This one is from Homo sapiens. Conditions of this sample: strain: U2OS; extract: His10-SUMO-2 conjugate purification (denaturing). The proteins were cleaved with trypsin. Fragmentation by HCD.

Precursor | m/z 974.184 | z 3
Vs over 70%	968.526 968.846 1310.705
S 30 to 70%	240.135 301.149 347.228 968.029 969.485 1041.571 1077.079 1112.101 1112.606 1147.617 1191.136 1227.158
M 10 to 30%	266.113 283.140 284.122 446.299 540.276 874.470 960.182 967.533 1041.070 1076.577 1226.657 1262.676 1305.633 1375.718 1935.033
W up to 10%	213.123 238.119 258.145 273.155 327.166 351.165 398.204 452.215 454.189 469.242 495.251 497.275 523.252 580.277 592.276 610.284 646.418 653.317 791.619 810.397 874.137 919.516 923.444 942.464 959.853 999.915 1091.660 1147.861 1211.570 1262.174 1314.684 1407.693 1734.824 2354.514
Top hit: [+43.0058]-KEPAASAAAFPSQRTSWGFLQSLVSIK
Certainty: 98%
Modifications: carbamylation on the N-terminus; Share of listed intensity explained: 72%; Cleavages seen: 13 of 26; Protein: Zinc finger protein 281 (ZNF281, Q9Y2X9); Location: 102-128; Organism: Homo sapiens; Stretches of unproven order: K1-E2, P11-W17, G18-Q21, S22-L23, S25-K27
Peak identities: 240.135 int. PAA; 273.155 a2; 283.140 b2-H2O; 284.122 b2-NH3; 301.149 b2; 327.166 int. PAAS; 347.228 y3; 398.204 b3; 446.299 y4; 452.215 b4-NH3; 469.242 b4; 523.252 b5-NH3; 540.276 b5; 610.284 b6-NH3; 646.418 y6; 874.137 y25^3; 967.533 y17^2; 968.029 y17^2 isotope; 968.526 y17^2 2nd isotope; 969.485 b10-H2O; 1041.070 y18^2; 1041.571 y18^2 isotope; 1076.577 y19^2; 1077.079 y19^2 isotope; 1091.660 y10; 1112.101 y20^2; 1112.606 y20^2 isotope; 1147.617 y21^2; 1191.136 y22^2; 1226.657 y23^2; 1227.158 y23^2 isotope; 1262.174 y24^2; 1262.676 y24^2 isotope; 1310.705 y25^2